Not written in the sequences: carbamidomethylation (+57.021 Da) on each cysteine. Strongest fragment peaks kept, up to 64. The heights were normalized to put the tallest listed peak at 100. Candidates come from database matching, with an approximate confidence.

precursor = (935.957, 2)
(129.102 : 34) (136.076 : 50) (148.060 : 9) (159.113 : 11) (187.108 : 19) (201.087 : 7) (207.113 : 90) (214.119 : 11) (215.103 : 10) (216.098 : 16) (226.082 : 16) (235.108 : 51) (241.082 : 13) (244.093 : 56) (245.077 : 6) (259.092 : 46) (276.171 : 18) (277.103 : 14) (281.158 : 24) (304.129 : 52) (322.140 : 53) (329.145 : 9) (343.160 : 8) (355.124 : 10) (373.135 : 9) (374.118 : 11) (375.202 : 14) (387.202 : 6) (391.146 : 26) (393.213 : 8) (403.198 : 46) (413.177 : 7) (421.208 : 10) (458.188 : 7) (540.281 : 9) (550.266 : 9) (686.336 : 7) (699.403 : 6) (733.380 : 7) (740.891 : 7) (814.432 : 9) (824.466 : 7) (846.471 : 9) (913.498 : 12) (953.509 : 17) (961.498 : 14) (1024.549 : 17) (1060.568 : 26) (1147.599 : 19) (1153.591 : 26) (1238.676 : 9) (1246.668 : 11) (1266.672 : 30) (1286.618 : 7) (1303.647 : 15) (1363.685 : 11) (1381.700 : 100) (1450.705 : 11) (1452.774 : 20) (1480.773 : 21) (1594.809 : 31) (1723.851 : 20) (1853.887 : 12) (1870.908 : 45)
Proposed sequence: AYSVFKKEAELDVNEE [0.99]
Calculated mass: 1869.8996 Da
Matched intensity: 81%
Backbone bonds with an ion: 13 of 15
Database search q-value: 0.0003
Source protein: Platelet-activating factor acetylhydrolase IB subunit beta (PAFAH1B1, P43034)
Residues: 27-42
Organism: Homo sapiens
Neutral mass: 1869.899 Da
Order not fixed by the main ion series: A1-Y2
Labelled peaks: 148.060 y1 | 277.103 y2 | 391.146 y3 | 1303.647 y11 | 1450.705 y12 | 235.108 b2 | 322.140 b3 | 421.208 b4 | 824.466 b7 | 953.509 b8 | 1024.549 b9 | 1153.591 b10 | 1266.672 b11 | 1381.700 b12 | 1480.773 b13 | 740.891 b13^2 | 1594.809 b14 | 1723.851 b15 | 259.092 y2-18 | 373.135 y3-18 | 374.118 y3-17 | 1286.618 y11-17 | 304.129 b3-18 | 403.198 b4-18 | 550.266 b5-18 | 1363.685 b12-18 | 207.113 a2 | 393.213 a4 | 1238.676 a11 | 1452.774 a13 | 1870.908 parent | 159.113 SV-28 internal | 187.108 SV internal | 201.087 EA internal | 214.119 VN internal | 215.103 DV internal | 216.098 NE-28 internal | 226.082 NE-18 internal | 244.093 NE internal | 276.171 FK internal | 329.145 DVN internal | 343.160 VNE internal | 458.188 DVNE internal | 136.076 Y immonium

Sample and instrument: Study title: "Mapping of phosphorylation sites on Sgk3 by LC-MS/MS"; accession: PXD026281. Biological source: Homo sapiens. Conditions of this sample: strain: HEK 293T cells (expression host); material: purified recombinant Sgk3 protein; extract: GluC digest. The digest was prepared with Glu-C. Instrument: Q Exactive. Charge deconvolution was applied to those fragments whose charge was readable.